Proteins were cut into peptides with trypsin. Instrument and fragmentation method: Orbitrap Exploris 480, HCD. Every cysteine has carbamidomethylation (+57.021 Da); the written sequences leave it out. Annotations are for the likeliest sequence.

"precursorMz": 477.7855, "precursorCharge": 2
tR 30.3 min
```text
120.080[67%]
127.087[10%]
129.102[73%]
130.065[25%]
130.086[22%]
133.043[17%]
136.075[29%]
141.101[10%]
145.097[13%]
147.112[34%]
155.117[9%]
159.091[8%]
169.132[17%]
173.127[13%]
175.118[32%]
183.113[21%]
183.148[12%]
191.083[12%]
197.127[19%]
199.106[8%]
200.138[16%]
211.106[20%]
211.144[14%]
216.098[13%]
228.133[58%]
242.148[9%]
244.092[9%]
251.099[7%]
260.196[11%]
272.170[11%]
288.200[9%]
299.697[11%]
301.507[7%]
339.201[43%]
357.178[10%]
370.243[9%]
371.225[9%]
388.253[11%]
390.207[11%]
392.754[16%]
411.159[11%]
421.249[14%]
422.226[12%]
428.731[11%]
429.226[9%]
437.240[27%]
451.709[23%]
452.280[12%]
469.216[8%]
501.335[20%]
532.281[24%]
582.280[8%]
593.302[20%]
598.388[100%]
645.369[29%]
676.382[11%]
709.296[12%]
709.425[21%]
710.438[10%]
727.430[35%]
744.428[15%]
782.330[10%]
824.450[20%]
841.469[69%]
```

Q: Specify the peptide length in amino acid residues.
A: It has 8 residues.

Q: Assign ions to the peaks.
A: 147.112 y1, 260.196 y2, 388.253 y3, 501.335 y4, 598.388 y5, 299.697 y5²⁺, 727.430 y6, 841.469 y7, 421.249 y7²⁺, 228.133 b2, 357.178 b3, 129.102 y1-H2O, 130.086 y1-NH3, 370.243 y3-H2O, 371.225 y3-NH3, 709.425 y6-H2O, 824.450 y7-NH3, 211.106 b2-NH3, 200.138 a2, 339.201 int(PLQ)

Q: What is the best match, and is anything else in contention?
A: INEPLQIK (prob. 99%)